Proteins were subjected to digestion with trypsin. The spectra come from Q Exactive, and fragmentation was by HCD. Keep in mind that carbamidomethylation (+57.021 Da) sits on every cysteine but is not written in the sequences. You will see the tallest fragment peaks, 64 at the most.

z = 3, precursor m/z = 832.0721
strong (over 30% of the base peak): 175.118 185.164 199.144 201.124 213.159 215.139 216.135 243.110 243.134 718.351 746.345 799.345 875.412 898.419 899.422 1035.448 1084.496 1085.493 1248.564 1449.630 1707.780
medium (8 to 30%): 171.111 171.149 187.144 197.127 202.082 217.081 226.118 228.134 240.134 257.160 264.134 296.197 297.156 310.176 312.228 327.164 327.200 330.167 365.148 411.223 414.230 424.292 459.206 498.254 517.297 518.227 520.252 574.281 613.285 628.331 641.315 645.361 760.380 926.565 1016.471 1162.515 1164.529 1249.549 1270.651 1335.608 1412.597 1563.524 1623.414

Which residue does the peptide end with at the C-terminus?
Lysine, written K.

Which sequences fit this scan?
IESELSKPVVYDVCDDQEIQK
Confidence: 0.99

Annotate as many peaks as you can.
ion	m/z
a_2	215.139
b_2	243.134
y_2-H2O	257.160
int. PVV	296.197
b_3	330.167
int. KPVV	424.292
b_4	459.206
y_4	517.297
y_8^2	518.227
y_5-NH3	628.331
b_6-H2O	641.315
y_5	645.361
y_6	760.380
y_7	875.412
y_8	1035.448
y_10	1249.549
y_11	1412.597
y_14	1707.780
Likely interfering peptide: VLNSYWVGEDSTYK [z=2] - b_2 213.159, y_2 310.176, b_3 327.200, y_3 411.223, y_4 498.254, y_5 613.285, y_7 799.345, y_8 898.419, y_9 1084.496